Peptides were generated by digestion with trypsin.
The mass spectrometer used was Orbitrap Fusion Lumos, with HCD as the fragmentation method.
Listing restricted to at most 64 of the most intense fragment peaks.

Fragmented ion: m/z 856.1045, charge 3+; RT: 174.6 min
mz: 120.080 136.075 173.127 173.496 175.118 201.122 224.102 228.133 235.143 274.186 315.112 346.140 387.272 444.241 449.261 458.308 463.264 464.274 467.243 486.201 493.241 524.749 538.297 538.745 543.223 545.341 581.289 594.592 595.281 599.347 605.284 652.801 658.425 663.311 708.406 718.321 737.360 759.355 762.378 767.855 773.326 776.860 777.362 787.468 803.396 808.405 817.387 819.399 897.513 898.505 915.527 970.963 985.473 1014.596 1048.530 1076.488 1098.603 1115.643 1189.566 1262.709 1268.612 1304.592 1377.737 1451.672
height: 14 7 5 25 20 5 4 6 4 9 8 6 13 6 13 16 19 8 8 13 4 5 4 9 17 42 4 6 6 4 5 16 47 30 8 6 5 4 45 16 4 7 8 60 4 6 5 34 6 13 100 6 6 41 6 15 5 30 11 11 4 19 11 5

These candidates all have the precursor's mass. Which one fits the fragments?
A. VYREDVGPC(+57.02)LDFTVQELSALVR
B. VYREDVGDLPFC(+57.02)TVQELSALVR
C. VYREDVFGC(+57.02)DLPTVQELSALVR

Option A: VYREDVGPC(+57.02)LDFTVQELSALVR. Totals of matched b and y ions: 22 for A, 15 for B and 14 for C.

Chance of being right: 0.99
Matched peaks:
| m/z | ion |
|---|---|
| 120.080 | imm(F) |
| 136.075 | imm(Y) |
| 173.127 | int(TV-28) |
| 175.118 | y1 |
| 201.122 | int(TV) |
| 228.133 | int(VQ) |
| 235.143 | a2 |
| 274.186 | y2 |
| 315.112 | int(GPC(+57.02)) |
| 387.272 | y3 |
| 449.261 | y8-18(2+) |
| 458.308 | y4 |
| 486.201 | int(PC(+57.02)LD) |
| 538.745 | b9(2+) |
| 545.341 | y5 |
| 652.801 | b11(2+) |
| 658.425 | y6 |
| 663.311 | b5 |
| 762.378 | b6 |
| 767.855 | b13-18(2+) |
| 776.860 | b13(2+) |
| 777.362 | b13(2+) iso1 |
| 787.468 | y7 |
| 817.387 | b14-18(2+) |
| 819.399 | b7 |
| 897.513 | y8-18 |
| 898.505 | y8-17 |
| 915.527 | y8 |
| 1014.596 | y9 |
| 1076.488 | b9 |
| 1115.643 | y10 |
| 1189.566 | b10 |
| 1262.709 | y11 |
| 1304.592 | b11 |
| 1377.737 | y12 |
| 1451.672 | b12 |